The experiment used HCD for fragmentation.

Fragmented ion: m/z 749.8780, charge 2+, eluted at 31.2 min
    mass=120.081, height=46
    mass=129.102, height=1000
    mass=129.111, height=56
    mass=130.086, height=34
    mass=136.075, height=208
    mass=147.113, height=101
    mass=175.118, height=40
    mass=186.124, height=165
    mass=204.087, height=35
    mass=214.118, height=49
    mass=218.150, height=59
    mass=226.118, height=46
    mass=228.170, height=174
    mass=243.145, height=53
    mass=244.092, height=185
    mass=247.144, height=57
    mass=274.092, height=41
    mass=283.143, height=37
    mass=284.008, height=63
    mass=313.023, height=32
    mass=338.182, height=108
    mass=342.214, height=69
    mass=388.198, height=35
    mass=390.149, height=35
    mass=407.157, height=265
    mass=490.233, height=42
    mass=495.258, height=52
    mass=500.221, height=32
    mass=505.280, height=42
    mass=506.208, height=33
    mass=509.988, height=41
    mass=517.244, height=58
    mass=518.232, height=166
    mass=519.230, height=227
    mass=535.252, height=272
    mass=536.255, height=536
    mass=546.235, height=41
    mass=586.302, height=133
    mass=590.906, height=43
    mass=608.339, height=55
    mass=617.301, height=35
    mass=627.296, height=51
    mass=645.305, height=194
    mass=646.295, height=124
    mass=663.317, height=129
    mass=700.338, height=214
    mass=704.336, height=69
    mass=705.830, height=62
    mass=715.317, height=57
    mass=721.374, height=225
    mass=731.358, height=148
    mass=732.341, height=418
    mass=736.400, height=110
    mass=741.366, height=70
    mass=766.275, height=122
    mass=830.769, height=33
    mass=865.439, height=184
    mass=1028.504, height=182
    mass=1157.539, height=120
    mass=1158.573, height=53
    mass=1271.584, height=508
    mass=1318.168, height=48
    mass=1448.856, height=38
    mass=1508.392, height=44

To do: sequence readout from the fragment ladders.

The precursor ion at m/z 749.8780 carries charge 2+, so its neutral mass is 1497.741 Da.

y series (read from the C-terminus; start 19.018, water plus a proton):
y1 147.113: +128.095 = K
y2 218.150: +71.037 = A
y4 495.258: +277.108 = a gap (could be N + Y, in either order)
y5 608.339: +113.081 = L/I
y6 736.400: +128.061 = Q
y7 865.439: +129.039 = E
y8 1028.504: +163.065 = Y
y9 1157.539: +129.035 = E
y10 1271.584: +114.045 = N
Remaining mass between the last y ion and MH+: 227.16 = a gap (could be K + V, in either order)

b ions: N-terminus first, starting mass one proton (1.007):
b2 228.170: +227.163 = a gap (could be K + V, in either order)
b3 342.214: +114.044 = N

Sequence with mass gaps: [227.163]NEYEQL[277.108]AK. I and L are not distinguished.

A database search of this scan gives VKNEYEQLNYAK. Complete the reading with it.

VK weighs 227.163, for the gap of 227.163.
NY weighs 277.106, for the gap of 277.108.
Its calculated mass is 1497.746 Da, and the precursor gives 1497.741.

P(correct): 0.99
Annotated peaks:
- 147.113: y1+
- 218.150: y2+
- 495.258: y4+
- 608.339: y5+
- 736.400: y6+
- 865.439: y7+
- 1028.504: y8+
- 1157.539: y9+
- 1271.584: y10+
- 700.338: y11++
- 228.170: b2+
- 342.214: b3+
- 129.102: y1-H2O+
- 130.086: y1-NH3+
- 627.296: y10-H2O++
- 617.301: b5-NH3+
- 741.366: prec-NH3++
- 407.157: internal-NEY
- 535.252: internal-KNEY
- 136.075: immonium Y